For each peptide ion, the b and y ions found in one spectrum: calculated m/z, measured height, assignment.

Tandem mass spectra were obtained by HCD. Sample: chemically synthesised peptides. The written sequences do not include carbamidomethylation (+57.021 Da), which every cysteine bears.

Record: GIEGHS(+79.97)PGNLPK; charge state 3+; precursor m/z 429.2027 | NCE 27
244.166,100.0 [y2]; 558.248,53.0 [y10 2+]; 625.367,50.0 [y6]; 493.726,36.0 [y9 2+]; 147.113,35.0 [y1]; 171.113,33.0 [b2]; 465.216,29.0 [y8 2+]; 357.250,12.0 [y3]; 792.365,12.0 [y7]; 471.293,5.0 [y4]
614.790,5.0 [y11 2+]; 313.187,4.0 [y6 2+]; 300.155,3.0 [b3]

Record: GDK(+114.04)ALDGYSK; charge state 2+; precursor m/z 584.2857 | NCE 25
498.261,100.0 [y8 2+]; 753.378,97.0 [y7]; 682.341,65.0 [y6]; 555.775,62.0 [y9 2+]; 415.194,55.0 [b3]; 569.257,52.0 [y5]; 454.230,38.0 [y4]; 486.231,30.0 [b4]; 234.145,27.0 [y2]; 599.315,22.0 [b5]
714.342,15.0 [b6]; 934.427,11.0 [b8]; 147.113,10.0 [y1]; 1021.458,6.0 [b9]; 995.516,5.0 [y8]; 173.056,2.0 [b2]; 771.363,2.0 [b7]

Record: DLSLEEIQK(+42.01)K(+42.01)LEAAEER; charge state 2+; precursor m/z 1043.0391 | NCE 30
1285.675,100.0 [y10]; 575.278,88.0 [y5]; 817.405,83.0 [y7]; 987.511,80.0 [y8]; 1157.616,74.0 [y9]; 704.321,71.0 [y6]; 504.241,70.0 [y4]; 687.320,49.0 [b6]; 433.204,46.0 [y3]; 1398.759,39.0 [y11]
1268.673,36.0 [b10]; 558.277,34.0 [b5]; 175.119,32.0 [y1]; 304.162,29.0 [y2]; 316.150,26.0 [b3]; 1527.801,21.0 [y12]; 229.118,15.0 [b2]; 1098.568,15.0 [b9]; 1656.844,12.0 [y13]; 800.404,8.0 [b7]